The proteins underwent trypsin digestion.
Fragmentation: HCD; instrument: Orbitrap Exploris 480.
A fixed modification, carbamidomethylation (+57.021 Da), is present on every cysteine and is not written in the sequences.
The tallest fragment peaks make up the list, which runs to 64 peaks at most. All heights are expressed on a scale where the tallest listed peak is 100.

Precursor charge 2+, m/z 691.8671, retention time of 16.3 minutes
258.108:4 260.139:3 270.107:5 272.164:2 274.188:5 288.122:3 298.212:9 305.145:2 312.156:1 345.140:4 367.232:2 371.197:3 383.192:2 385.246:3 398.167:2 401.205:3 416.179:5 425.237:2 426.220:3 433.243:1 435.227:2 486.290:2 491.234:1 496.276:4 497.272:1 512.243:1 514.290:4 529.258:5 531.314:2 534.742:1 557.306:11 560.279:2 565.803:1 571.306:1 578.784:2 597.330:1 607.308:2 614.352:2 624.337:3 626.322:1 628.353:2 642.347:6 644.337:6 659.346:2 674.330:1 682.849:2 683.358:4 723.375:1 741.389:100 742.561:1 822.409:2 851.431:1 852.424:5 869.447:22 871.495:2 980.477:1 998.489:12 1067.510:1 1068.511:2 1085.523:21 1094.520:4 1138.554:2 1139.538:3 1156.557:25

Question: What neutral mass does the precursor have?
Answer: 1381.720 Da, from (m/z − 1.00728) × 2.

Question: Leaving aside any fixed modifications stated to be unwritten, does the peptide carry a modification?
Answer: No.

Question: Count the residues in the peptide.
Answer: Its length is 13 residues.

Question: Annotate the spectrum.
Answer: {"y2+ +VR": 274.188, "y5+ +PGE": 557.306, "y6+ +S": 644.337, "y7+ +P": 741.389, "y7++": 371.197, "y8+ +Q": 869.447, "y8++": 435.227, "y9+ +E": 998.489, "y10+ +S": 1085.523, "y11+ +A": 1156.557, "y11++": 578.784, "b3+ +LLA": 298.212, "b4+ +S": 385.246, "b5+ +E": 514.290, "b6+ +Q": 642.347, "y6-H2O+": 626.322, "y7-H2O+": 723.375, "y8-H2O+": 851.431, "y8-NH3+": 852.424, "y8-H2O++": 426.220, "y9-H2O+": 980.477, "y9-NH3++": 491.234, "y10-H2O+": 1067.510, "y11-H2O+": 1138.554, "y11-NH3+": 1139.538, "b4-H2O+": 367.232, "b5-H2O+": 496.276, "b6-H2O+": 624.337, "a5+": 486.290, "a6+": 614.352, "precursor-NH3++": 683.358, "internal-EQ": 258.108, "internal-SEQ": 345.140, "internal-PGEV": 383.192, "internal-LASE": 401.205, "internal-ASEQ": 416.179}

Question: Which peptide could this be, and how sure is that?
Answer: LLASEQPSPGEVR
ID confidence: 99%
Lower-ranked matches: none

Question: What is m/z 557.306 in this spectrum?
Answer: Peak at m/z 557.306, assigned y5+: the last 5 residues (PGEVR), charge 1+.

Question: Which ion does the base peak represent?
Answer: The peak at m/z 741.389 comes from y7+, that is, the last 7 residues (PSPGEVR), charge 1+.

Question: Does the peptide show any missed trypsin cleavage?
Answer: No missed sites.